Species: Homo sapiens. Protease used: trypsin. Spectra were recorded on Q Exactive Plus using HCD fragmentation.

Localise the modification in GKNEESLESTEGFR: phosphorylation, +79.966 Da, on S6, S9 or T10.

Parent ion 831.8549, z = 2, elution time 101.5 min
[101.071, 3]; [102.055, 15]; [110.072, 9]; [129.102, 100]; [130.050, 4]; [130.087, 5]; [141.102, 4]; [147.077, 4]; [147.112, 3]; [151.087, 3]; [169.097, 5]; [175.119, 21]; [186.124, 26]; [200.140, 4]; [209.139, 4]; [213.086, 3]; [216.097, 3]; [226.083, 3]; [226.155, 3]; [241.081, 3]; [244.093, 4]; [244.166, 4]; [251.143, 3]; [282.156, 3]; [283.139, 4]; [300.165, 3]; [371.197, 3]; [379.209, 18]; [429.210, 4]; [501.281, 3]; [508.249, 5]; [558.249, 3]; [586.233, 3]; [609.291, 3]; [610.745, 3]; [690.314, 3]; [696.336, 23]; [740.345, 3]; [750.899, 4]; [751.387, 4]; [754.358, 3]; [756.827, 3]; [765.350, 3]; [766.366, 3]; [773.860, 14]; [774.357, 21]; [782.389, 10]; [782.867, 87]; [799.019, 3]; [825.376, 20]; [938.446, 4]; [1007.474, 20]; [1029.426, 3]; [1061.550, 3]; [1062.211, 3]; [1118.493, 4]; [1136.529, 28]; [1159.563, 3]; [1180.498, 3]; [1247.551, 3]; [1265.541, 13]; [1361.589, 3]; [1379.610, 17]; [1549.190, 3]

Answer: S6 (GKNEES(ph)LESTEGFR). The fragment evidence, y(6) at 696.336, y(7) at 825.376 and y(8) at 938.446, agrees with S6 but not with S9. The modification must be on S6, not on T10, to fit y(6) at 696.336, y(7) at 825.376 and y(8) at 938.446.

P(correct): 99%
Ion assignments:
E immonium: 102.055
b(2)-NH3: 169.097
y(1): 175.119
b(2): 186.124
int NE-CO: 216.097
int NE-H2O: 226.083
int NE: 244.093
b(3)-H2O: 282.156
b(3)-NH3: 283.139
b(3): 300.165
y(3): 379.209
b(4): 429.210
y(4): 508.249
b(5): 558.249
y(5): 609.291
y(12)-H3PO4 2+: 690.314
y(6): 696.336
b(7)-H3PO4: 740.345
y(13)-H3PO4 2+: 754.358
precursor-H3PO4 2+: 782.867
y(7): 825.376
y(8): 938.446
y(9)-H3PO4: 1007.474
y(10)-H3PO4: 1136.529
y(11)-H3PO4: 1265.541
y(12)-H3PO4: 1379.610